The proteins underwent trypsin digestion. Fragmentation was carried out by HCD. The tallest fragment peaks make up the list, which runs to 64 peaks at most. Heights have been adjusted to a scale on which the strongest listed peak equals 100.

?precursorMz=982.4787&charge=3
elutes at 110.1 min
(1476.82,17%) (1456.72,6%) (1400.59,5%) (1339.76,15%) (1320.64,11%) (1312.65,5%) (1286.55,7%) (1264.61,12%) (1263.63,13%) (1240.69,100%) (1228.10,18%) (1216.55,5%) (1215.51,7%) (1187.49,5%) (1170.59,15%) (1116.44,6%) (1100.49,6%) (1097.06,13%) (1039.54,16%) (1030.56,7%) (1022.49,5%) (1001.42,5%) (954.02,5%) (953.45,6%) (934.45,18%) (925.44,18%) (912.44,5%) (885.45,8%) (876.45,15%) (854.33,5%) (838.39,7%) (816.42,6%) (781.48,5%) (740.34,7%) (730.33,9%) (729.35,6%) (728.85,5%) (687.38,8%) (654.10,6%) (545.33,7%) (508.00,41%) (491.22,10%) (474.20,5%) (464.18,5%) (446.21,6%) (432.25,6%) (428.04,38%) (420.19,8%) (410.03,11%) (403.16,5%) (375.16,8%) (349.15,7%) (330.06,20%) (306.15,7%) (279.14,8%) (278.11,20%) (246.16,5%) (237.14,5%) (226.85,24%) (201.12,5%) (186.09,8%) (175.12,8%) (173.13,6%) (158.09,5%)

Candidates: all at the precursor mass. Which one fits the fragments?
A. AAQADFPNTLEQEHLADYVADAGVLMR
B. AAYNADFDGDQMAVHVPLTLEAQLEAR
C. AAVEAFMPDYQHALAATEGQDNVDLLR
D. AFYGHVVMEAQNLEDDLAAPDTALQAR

B fits best. Matched ions (b and y): 2 for A, 17 for B, 1 for C and 2 for D.

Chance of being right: 99%
Matched peaks:
y1 +R: 175.12
y2 +A: 246.16
y6: 687.38
y7 +E: 816.42
y9 +TL: 1030.56
y11 +PL: 1240.69
y12 +V: 1339.76
y13 +H: 1476.82
y19++: 1039.54
y20++ +D: 1097.06
y21++ +F: 1170.59
y22++ +D: 1228.10
y23++ +A: 1263.63
y24++ +N: 1320.64
b3 +AAY: 306.15
b4 +N: 420.19
b5 +A: 491.22
y1-NH3: 158.09
b4-NH3: 403.16
b5-NH3: 474.20
int. NA: 186.09
int. VH: 237.14
int. YN: 278.11
int. AYN: 349.15
int. YNAD: 464.18